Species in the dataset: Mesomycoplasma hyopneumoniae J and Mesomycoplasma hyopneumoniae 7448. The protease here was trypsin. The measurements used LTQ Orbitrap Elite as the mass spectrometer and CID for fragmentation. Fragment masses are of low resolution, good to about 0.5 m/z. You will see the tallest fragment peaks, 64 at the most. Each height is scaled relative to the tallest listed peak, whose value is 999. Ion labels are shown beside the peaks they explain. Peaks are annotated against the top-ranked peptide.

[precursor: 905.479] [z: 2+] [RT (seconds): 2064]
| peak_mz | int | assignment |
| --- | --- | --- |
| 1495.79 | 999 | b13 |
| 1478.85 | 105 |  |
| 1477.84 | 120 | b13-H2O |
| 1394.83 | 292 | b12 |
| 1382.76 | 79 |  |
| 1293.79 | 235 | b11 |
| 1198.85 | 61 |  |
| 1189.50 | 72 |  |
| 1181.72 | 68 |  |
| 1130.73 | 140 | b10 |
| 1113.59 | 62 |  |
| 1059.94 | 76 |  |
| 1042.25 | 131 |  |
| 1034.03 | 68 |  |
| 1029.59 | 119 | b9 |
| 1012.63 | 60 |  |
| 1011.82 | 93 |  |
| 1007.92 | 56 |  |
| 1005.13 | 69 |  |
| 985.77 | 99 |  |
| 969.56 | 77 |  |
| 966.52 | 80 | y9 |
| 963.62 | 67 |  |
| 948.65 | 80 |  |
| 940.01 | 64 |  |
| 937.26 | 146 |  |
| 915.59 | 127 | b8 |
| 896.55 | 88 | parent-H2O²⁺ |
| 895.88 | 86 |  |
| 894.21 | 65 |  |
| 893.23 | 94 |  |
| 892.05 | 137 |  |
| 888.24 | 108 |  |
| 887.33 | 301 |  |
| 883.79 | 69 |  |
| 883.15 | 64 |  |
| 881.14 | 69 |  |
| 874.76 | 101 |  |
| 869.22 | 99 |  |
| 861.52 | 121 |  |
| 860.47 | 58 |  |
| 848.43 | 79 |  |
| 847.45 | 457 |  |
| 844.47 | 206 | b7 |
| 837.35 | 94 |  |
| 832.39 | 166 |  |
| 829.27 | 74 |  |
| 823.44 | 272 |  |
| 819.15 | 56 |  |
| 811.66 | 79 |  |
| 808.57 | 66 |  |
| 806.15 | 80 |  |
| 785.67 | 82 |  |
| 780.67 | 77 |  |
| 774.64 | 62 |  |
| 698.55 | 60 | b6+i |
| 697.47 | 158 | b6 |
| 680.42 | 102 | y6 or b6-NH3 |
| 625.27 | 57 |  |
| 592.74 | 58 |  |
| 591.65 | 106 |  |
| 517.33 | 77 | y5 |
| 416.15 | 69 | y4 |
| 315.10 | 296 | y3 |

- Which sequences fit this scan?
  ISRLNLFANTYTTPAQ
Estimated probability: 99%

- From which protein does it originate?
  Small ribosomal subunit protein bS20 (rpsT, Q4AA93, Mesomycoplasma hyopneumoniae), residues 75 to 90.

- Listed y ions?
  y3, y4, y5 and y9.

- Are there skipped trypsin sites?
  1 skipped, after R3.

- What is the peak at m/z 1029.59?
  Ion b9 is the peak at m/z 1029.59: the first 9 residues (ISRLNLFAN), charge 1+.